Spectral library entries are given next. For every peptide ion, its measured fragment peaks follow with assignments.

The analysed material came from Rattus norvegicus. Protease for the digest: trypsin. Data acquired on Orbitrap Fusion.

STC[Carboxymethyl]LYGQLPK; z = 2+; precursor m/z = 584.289
109.68	10	?
110.07	11	?
116.07	20	?
129.10	32	y1-H2O
134.03	51	?
136.08	27	immonium Y
137.60	13	?
143.08	19	?
147.11	22	y1
161.09	31	a2
171.08	27	b2-H2O
189.09	41	b2
226.16	17	y2-H2O
244.17	99	y2
247.11	43	?
332.09	62	b3-H2O
333.46	15	?
349.16	19	internal YGQ
350.11	24	b3
357.25	20	y3
380.64	16	?
459.85	15	?
542.34	63	y5
546.40	15	?
705.40	100	y6
818.49	46	y7
979.50	45	y8
Confidence in the match: very strong

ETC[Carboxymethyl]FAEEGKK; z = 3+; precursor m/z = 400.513
110.07	10	?
116.02	5	?
117.00	5	?
120.07	8	?
120.08	100	immonium F
129.10	81	y1-H2O
130.05	5	?
130.09	22	y1-NH3
134.03	70	?
139.09	8	?
140.07	63	?
147.07	5	?
147.11	24	y1
155.08	6	?
157.14	25	?
158.08	7	?
162.02	6	?
167.08	14	?
169.06	5	?
173.09	18	?
175.12	7	?
185.08	5	?
185.09	31	?
185.13	5	?
186.13	36	?
191.12	20	?
195.08	10	?
201.09	16	?
203.10	5	a2
204.14	6	?
213.09	17	b2-H2O
219.12	5	?
235.08	9	?
236.08	7	?
241.09	5	?
248.09	19	?
263.09	16	?
275.18	6	?
275.21	8	?
276.08	15	?
281.10	72	?
286.66	14	y5-H2O++
297.16	18	internal EGK-H2O
309.10	13	?
315.17	12	internal EGK
328.10	9	?
330.14	6	internal AEE
331.18	10	y6++
332.23	26	y3
356.10	9	?
372.91	6	?
374.10	9	b3-H2O
390.92	7	?
404.72	5	y7++
431.26	6	?
443.27	19	y4-H2O
444.21	8	internal EEGK
461.28	36	y4
572.31	25	y5-H2O
590.32	38	y5
617.34	13	?
643.34	8	y6-H2O
661.36	60	y6
808.43	10	y7
Confidence in the match: very strong

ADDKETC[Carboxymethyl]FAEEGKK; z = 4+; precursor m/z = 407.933
141.07	51	?
147.11	27	y1
155.08	6	?
159.08	20	a2
173.09	15	internal AE-CO
173.50	10	?
185.06	8	?
186.13	77	internal GK
187.07	20	b2
191.12	20	internal FA-CO
201.09	19	internal AE
213.09	6	?
219.12	11	internal FA
222.14	6	y4-H2O++
226.12	15	?
235.08	10	?
240.14	6	internal KE-H2O
241.08	9	?
244.13	16	internal DK
258.15	6	internal KE
275.21	14	y2
281.10	25	internal C[Carboxymethyl]F-CO
286.66	15	y5-H2O++
297.16	13	internal EGK-H2O
309.09	8	internal C[Carboxymethyl]F
314.22	8	y3-H2O
315.17	19	internal EGK
323.14	10	?
331.19	7	y6++
332.23	51	y3
341.15	9	?
355.17	7	internal DKE-H2O
373.18	6	internal DKE
374.11	10	?
426.20	7	?
442.20	6	?
443.27	33	y4-H2O
444.21	12	internal EEGK
461.28	53	y4
470.19	17	?
474.22	7	internal DKET
488.21	13	internal DDKE
502.20	7	?
520.21	7	b9++
541.23	10	b5-H2O
553.23	6	?
554.30	9	?
559.24	9	b5
571.24	11	?
572.31	39	y5-H2O
589.25	16	?
590.32	64	y5
617.23	8	?
625.34	8	?
635.25	12	?
643.35	10	y6-H2O
660.29	6	b6
661.36	100	y6
667.28	10	?
732.26	20	?
750.27	24	?
782.31	6	?
808.43	23	y7
969.44	6	?
Confidence in the match: very strong